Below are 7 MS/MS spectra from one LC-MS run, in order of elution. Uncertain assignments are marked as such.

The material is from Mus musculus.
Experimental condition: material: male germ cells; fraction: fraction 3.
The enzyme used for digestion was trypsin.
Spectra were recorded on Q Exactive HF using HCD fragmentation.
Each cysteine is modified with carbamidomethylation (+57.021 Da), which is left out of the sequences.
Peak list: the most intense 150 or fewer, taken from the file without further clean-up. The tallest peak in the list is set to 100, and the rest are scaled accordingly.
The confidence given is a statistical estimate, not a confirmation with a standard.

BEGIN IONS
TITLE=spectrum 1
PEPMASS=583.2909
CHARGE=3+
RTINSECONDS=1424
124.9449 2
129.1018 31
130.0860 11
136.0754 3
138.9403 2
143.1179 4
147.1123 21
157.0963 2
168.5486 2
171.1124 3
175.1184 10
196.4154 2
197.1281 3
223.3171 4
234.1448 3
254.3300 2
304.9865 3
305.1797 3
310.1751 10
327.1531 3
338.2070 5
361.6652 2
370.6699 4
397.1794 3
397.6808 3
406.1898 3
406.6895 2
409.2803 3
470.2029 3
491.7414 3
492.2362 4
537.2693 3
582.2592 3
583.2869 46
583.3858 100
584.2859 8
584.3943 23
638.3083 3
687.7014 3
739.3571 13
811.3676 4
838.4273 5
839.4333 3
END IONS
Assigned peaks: 147.1123 y1, 234.1448 y2, 305.1797 y3, 537.2693 y5, 638.3083 y6, 739.3571 y7, 838.4273 y8, 327.1531 b6^2+, 370.6699 b7^2+, 811.3676 b8, 406.1898 b8^2+, 129.1018 y1-H2O, 130.0860 y1-NH3, 361.6652 b7-H2O^2+, 397.1794 b8-H2O^2+, 143.1179 internal AV-CO, 171.1124 internal AV, 397.6808 b8-H2O^2+ 13C, 406.6895 b8^2+ 13C, 839.4333 y8 13C
Interpretation: KSNN[+0.9840]HASAVVTTTMASK
Confidence: 50%
Also possible: KSN[+0.9840]NHASAVVTTTMASK 45%

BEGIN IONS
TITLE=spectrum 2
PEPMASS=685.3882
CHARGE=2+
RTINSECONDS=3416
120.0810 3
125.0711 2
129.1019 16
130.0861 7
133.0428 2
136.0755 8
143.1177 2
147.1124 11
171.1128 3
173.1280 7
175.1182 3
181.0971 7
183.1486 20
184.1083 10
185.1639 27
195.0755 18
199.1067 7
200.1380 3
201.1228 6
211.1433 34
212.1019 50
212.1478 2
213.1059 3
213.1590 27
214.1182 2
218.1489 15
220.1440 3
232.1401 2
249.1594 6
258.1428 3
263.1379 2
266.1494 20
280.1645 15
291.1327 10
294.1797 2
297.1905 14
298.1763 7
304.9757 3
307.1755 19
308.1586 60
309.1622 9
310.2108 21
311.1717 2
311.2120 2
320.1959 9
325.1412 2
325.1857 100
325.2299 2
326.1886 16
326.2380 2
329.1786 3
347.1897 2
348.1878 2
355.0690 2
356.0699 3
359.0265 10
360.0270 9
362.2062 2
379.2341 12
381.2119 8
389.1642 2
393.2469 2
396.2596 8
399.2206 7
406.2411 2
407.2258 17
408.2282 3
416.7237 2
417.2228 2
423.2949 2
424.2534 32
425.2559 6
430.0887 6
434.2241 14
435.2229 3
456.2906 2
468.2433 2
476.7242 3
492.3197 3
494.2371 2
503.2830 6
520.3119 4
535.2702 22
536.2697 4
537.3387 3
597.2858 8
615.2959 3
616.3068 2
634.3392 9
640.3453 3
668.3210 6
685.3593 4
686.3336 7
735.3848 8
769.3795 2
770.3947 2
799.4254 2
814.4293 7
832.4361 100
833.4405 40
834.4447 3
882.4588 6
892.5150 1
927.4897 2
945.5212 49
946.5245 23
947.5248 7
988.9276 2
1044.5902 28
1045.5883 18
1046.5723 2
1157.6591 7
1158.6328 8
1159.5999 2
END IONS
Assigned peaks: 147.1124 y1, 218.1489 y2, 347.1897 y3, 434.2241 y4, 535.2702 y5, 634.3392 y6, 735.3848 y7, 832.4361 y8, 416.7237 y8^2+, 945.5212 y9, 1044.5902 y10, 212.1019 b2, 325.1857 b3, 424.2534 b4, 537.3387 b5, 129.1019 y1-H2O, 130.0861 y1-NH3, 200.1380 y2-H2O, 201.1228 y2-NH3, 329.1786 y3-H2O, 814.4293 y8-H2O, 195.0755 b2-NH3, 307.1755 b3-H2O, 308.1586 b3-NH3, 406.2411 b4-H2O, 407.2258 b4-NH3, 520.3119 b5-NH3, 184.1083 a2, 297.1905 a3, 396.2596 a4, 171.1128 internal PT-CO, 181.0971 internal PT-H2O, 183.1486 internal PL-CO, 185.1639 internal LV-CO, 199.1067 internal PT, 211.1433 internal PL, 213.1590 internal LV, 280.1645 internal PTV-H2O, 298.1763 internal PTV, 310.2108 internal PLV, 389.1642 internal TSEA, 399.2206 internal PTVT, 423.2949 internal PLVL, 615.2959 internal PTVTSE, 212.1478 internal PL 13C, 213.1059 b2 13C, 309.1622 b3-NH3 13C, 311.2120 internal PLV 13C, 326.1886 b3 13C, 408.2282 b4-NH3 13C, 417.2228 y8^2+ 13C, 425.2559 b4 13C, 536.2697 y5 13C, 833.4405 y8 13C, 834.4447 y8 13C2, 946.5245 y9 13C, 947.5248 y9 13C2, 1045.5883 y10 13C
Interpretation: NPLVLPTVTSEAK at M+1
Confidence: 99%
Also possible: nothing close
Mods: none; Elemental formula: C61H105N15O20; Residues the ladder does not order: N1-P2

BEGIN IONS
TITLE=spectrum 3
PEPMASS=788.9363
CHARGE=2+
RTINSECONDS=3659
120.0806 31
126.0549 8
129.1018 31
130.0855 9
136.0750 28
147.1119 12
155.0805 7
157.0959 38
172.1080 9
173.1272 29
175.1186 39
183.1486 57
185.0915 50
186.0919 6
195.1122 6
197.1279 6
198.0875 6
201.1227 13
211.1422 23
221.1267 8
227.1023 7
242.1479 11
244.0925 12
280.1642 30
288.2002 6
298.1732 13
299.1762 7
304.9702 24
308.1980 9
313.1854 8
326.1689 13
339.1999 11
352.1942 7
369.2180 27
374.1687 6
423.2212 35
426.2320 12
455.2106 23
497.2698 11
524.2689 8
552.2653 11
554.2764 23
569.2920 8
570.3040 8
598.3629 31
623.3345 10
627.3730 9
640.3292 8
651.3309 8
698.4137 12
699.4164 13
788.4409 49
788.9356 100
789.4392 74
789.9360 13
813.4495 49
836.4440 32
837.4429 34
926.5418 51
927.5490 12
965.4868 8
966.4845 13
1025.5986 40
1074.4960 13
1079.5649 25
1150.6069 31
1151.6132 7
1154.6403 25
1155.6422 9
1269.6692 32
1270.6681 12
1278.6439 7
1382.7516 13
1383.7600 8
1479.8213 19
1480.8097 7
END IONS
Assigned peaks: 175.1186 y1, 598.3629 y6, 699.4164 y7, 813.4495 y8, 926.5418 y9, 1025.5986 y10, 1154.6403 y11, 1269.6692 y12, 1382.7516 y13, 1479.8213 y14, 195.1122 b2, 308.1980 b3, 423.2212 b4, 552.2653 b5, 651.3309 b6, 524.2689 a5, 623.3345 a6, 788.9356 precursor^2+, 326.1689 internal PID, 426.2320 internal INTP, 455.2106 internal PIDE, 554.2764 internal PIDEV, 789.4392 precursor^2+ 13C, 789.9360 precursor^2+ 13C2, 927.5490 y9 13C, 1155.6422 y11 13C, 1270.6681 y12 13C, 1383.7600 y13 13C
Interpretation: PPIDEVINTPGVVAR
Confidence: 99%
Also possible: nothing close
Mods: none; Elemental formula: C70H117N19O22; Peptide ends: one end was not made by the enzyme; Residues the ladder does not order: P10-A14

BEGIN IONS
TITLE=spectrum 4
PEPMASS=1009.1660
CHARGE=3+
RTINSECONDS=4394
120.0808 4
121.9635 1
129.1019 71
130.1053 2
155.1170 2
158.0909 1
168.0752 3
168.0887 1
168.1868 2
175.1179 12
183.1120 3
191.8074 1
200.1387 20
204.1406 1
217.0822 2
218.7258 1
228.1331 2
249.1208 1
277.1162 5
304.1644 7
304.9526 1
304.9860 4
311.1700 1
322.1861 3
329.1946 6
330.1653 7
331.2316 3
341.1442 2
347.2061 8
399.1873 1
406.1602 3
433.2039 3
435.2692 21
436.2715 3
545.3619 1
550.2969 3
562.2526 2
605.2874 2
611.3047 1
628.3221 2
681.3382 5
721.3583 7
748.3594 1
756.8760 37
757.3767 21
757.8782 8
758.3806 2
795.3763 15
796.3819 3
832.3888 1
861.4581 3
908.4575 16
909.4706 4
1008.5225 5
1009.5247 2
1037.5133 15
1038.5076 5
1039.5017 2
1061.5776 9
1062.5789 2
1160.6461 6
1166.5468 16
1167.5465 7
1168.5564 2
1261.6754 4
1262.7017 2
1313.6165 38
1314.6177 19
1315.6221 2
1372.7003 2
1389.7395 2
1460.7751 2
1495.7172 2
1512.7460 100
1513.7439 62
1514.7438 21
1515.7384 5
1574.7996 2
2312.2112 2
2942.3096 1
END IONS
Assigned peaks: -
Interpretation: no peptide assigned

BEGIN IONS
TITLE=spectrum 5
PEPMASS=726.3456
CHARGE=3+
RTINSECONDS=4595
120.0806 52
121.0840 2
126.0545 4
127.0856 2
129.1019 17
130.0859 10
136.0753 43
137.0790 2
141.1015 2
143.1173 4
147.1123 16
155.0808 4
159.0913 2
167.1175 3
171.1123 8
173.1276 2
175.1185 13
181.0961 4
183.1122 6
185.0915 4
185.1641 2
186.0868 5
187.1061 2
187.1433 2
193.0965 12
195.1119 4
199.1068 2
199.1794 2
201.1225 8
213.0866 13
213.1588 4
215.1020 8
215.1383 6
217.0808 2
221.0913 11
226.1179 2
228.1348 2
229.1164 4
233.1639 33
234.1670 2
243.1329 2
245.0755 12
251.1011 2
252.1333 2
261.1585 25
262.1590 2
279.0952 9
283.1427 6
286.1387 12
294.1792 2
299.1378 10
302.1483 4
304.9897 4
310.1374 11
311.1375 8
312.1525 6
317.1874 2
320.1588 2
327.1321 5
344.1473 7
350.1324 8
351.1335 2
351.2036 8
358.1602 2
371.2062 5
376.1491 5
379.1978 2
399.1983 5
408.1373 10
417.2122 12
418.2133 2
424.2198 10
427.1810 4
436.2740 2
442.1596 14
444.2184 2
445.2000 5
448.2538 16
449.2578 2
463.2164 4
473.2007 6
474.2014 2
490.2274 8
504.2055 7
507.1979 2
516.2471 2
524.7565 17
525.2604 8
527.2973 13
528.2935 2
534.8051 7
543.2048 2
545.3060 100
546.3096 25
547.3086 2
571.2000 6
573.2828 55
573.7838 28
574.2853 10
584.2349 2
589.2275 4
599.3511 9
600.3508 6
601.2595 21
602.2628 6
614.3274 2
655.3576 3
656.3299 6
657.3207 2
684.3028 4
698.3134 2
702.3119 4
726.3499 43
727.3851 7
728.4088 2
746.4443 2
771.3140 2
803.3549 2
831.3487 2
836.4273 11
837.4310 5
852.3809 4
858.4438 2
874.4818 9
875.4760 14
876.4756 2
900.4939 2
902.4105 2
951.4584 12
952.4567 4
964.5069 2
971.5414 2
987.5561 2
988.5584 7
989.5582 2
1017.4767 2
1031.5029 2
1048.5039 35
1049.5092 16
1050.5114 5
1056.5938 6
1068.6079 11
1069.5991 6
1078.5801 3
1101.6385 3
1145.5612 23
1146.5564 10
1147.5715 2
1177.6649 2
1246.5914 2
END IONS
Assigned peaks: 147.1123 y1, 294.1792 y2, 351.2036 y3, 448.2538 y4, 545.3060 y5, 836.4273 y7, 951.4584 y8, 1048.5039 y9, 524.7565 y9^2+, 1145.5612 y10, 573.2828 y10^2+, 1246.5914 y11, 261.1585 b2, 424.2198 b3, 702.3119 b5, 831.3487 b6, 129.1019 y1-H2O, 130.0859 y1-NH3, 656.3299 y6-NH3, 516.2471 y9-NH3^2+, 684.3028 b5-H2O, 233.1639 a2, 803.3549 a6, 127.0856 internal PG-CO, 155.0808 internal PG, 167.1175 internal PP-CO, 171.1123 internal TP-CO, 173.1276 internal VT-CO, 181.0961 internal TP-H2O, 183.1122 internal VT-H2O, 185.0915 internal PD-CO, 195.1119 internal PP, 199.1068 internal TP, 201.1225 internal VT, 213.0866 internal PD, 217.0808 internal DE-CO, 226.1179 internal QP, 229.1164 internal EV, 245.0755 internal DE, 251.1011 internal YD-CO, 252.1333 internal PPG, 279.0952 internal YD, 283.1427 internal FY-CO, 299.1378 internal YY-CO, 302.1483 internal PGF, 310.1374 internal PPD, 311.1375 internal FY, 327.1321 internal YY, 376.1491 internal PDY, 399.1983 internal PPGF, 408.1373 internal YDE, 442.1596 internal YYD, 473.2007 internal PPDY, 474.2014 internal FYY, 504.2055 internal PDYQ, 571.2000 internal YYDE, 589.2275 internal FYYD, 601.2595 internal PPDYQ, 698.3134 internal PPDYQP, 120.0806 imm F, 136.0753 imm Y, 121.0840 imm F 13C, 137.0790 imm Y 13C, 234.1670 a2 13C, 262.1590 b2 13C, 449.2578 y4 13C, 525.2604 y9^2+ 13C, 546.3096 y5 13C, 547.3086 y5 13C2, 573.7838 y10^2+ 13C, 574.2853 y10^2+ 13C2, 602.2628 internal PPDYQ 13C, 837.4310 y7 13C, 952.4567 y8 13C, 1049.5092 y9 13C, 1050.5114 y9 13C2, 1146.5564 y10 13C
Interpretation: LFYYDEVTPPDYQPPGFK at M+1
Confidence: 99%
Also possible: nothing close
Mods: none; Elemental formula: C106H142N20O30; Residues the ladder does not order: L1-F2, Y4-D5, Y12-Q13

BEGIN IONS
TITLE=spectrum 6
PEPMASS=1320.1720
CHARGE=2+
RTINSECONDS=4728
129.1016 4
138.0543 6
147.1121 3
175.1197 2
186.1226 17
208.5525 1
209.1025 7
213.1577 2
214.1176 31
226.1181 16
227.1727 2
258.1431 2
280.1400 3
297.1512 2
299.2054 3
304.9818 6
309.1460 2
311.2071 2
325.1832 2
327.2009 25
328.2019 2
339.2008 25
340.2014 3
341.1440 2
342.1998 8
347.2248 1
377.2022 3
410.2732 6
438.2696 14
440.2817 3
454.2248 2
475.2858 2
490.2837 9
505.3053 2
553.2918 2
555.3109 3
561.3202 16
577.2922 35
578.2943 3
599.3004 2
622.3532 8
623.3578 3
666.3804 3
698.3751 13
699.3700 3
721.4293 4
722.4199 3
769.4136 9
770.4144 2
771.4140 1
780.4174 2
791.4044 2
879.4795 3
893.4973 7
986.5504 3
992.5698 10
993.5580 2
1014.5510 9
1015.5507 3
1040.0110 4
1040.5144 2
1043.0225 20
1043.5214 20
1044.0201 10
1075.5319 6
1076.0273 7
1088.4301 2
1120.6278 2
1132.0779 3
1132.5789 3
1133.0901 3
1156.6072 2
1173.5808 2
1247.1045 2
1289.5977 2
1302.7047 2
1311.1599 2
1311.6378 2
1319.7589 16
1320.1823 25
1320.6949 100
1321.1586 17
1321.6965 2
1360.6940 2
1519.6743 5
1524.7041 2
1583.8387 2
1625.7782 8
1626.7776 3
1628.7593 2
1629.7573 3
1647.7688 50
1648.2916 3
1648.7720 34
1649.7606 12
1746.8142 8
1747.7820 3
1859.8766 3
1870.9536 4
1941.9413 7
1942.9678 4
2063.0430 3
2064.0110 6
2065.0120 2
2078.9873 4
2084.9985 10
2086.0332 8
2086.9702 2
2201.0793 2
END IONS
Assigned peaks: 147.1121 y1, 377.2022 y3, 490.2837 y4, 561.3202 y5, 698.3751 y6, 769.4136 y7, 1647.7688 y17, 1746.8142 y18, 2084.9985 y21, 1043.0225 y21^2+, 214.1176 b2, 327.2009 b3, 440.2817 b4, 555.3109 b5, 780.4174 b7, 893.4973 b8, 992.5698 b9, 1941.9413 b20, 2078.9873 b21, 1040.0110 b21^2+, 1075.5319 b22^2+, 1132.0779 b23^2+, 1247.1045 b25^2+, 129.1016 y1-H2O, 258.1431 y2-H2O, 1629.7573 y17-H2O, 1173.5808 b24-H2O^2+, 186.1226 a2, 299.2054 a3, 1311.1599 precursor-H2O^2+, 1311.6378 precursor-NH3^2+, 209.1025 internal AH, 213.1577 internal VL, 226.1181 internal PQ, 227.1727 internal LL, 280.1400 internal AHA, 339.2008 internal PQL, 341.1440 internal DPQ, 342.1998 internal LLD, 438.2696 internal PQLV, 454.2248 internal LDPQ, 328.2019 b3 13C, 340.2014 internal PQL 13C, 770.4144 y7 13C, 771.4140 y7 13C2, 1040.5144 b21^2+ 13C, 1043.5214 y21^2+ 13C, 1044.0201 y21^2+ 13C2, 1076.0273 b22^2+ 13C, 1132.5789 b23^2+ 13C, 1133.0901 b23^2+ 13C2, 1648.7720 y17 13C
Interpretation: NVLLDPQLVPGGGASEMAVAHALTEK and a sodium ion in place of a proton (+21.982 Da), position not fixed by the fragments
Confidence: 90%
Also possible: nothing close

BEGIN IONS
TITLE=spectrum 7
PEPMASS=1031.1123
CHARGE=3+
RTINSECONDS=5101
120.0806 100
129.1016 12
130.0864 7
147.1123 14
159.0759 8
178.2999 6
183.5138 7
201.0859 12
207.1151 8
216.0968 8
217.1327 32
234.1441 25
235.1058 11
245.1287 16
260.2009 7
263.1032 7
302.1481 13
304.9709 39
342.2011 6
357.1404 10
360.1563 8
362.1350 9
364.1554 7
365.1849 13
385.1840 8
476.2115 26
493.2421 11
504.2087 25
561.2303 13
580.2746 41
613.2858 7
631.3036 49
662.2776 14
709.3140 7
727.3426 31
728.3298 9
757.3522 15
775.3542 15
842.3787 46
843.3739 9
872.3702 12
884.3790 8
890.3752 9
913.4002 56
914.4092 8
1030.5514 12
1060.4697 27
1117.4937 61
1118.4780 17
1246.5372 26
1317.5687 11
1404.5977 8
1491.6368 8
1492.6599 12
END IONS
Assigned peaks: 147.1123 y1, 234.1441 y2, 365.1849 y3, 493.2421 y4, 580.2746 y5, 727.3426 y6, 842.3787 y7, 913.4002 y8, 1060.4697 y9, 1117.4937 y10, 1246.5372 y11, 1317.5687 y12, 1404.5977 y13, 1491.6368 y14, 357.1404 b4, 504.2087 b5, 561.2303 b6, 662.2776 b7, 775.3542 b8, 890.3752 b9, 129.1016 y1-H2O, 130.0864 y1-NH3, 476.2115 y4-NH3, 757.3522 b8-H2O, 872.3702 b9-H2O, 159.0759 internal GT, 201.0859 internal AE, 216.0968 internal SQ, 217.1327 internal PF-CO, 235.1058 internal SF, 245.1287 internal PF, 263.1032 internal DF, 302.1481 internal PFG, 360.1563 internal DPF, 631.3036 internal PFGTLD, 120.0806 imm F, 914.4092 y8 13C
Interpretation: GSDPFGTLDPFGSSSFSSAEGFADFSQMSK at M+1
Confidence: 99%
Also possible: nothing close
Mods: none; Elemental formula: C136H192N32O49S; Residues the ladder does not order: G1-P4, P10-F16